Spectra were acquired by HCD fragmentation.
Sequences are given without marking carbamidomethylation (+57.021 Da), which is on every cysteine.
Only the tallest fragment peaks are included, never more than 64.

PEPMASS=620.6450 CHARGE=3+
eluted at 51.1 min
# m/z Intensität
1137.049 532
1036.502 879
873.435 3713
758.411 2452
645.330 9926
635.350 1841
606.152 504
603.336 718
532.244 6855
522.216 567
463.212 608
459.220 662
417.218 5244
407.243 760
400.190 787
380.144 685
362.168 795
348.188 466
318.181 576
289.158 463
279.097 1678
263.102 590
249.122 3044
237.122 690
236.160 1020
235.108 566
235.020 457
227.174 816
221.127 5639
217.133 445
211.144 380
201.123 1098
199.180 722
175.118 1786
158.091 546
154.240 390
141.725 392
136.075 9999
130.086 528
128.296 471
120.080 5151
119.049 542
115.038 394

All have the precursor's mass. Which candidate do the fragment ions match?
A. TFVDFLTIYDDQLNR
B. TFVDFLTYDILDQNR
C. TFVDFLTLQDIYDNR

B fits best.

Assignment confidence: 0.99
What each peak is: 175.118 y1, 289.158 y2, 417.218 y3, 532.244 y4, 645.330 y5, 758.411 y6, 873.435 y7, 1036.502 y8, 249.122 b2, 348.188 b3, 463.212 b4, 158.091 y1-NH3, 400.190 y3-NH3, 221.127 a2, 199.180 int. IL-CO, 227.174 int. IL, 235.108 int. DF-CO, 263.102 int. DF, 279.097 int. YD, 362.168 int. FVD, 380.144 int. TYD, 120.080 imm. F, 136.075 imm. Y